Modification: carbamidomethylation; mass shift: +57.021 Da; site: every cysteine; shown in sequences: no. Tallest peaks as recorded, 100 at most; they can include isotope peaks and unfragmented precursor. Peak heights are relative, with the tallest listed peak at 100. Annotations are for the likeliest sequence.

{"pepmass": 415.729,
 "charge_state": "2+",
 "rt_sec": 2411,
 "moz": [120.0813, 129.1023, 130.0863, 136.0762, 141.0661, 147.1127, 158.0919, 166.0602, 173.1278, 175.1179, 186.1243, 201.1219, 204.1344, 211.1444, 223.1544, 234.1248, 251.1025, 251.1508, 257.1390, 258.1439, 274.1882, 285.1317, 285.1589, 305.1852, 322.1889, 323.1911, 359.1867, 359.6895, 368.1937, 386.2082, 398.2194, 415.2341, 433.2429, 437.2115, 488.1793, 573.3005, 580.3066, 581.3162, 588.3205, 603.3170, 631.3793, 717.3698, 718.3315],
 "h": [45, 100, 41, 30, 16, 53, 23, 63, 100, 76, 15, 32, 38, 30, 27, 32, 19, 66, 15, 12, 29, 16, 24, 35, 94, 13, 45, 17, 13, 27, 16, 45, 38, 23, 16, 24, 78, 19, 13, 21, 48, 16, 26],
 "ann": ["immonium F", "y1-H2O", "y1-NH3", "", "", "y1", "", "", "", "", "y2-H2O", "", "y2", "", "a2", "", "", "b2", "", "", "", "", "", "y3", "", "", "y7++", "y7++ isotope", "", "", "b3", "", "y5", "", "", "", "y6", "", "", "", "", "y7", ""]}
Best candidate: IHFGATGK - 0.99
PTMs: none | Molecular formula: C38H59N11O10 | Monoisotopic mass: 829.4446 Da | Share of listed intensity explained: 41% | Bonds covered: 6 of 7 | Neutral mass: 829.443 Da

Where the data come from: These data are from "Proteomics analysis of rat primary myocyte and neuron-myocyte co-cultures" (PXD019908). The sample was prepared from Rattus norvegicus. Digestion of the proteins employed trypsin. The peptides were measured on Q Exactive.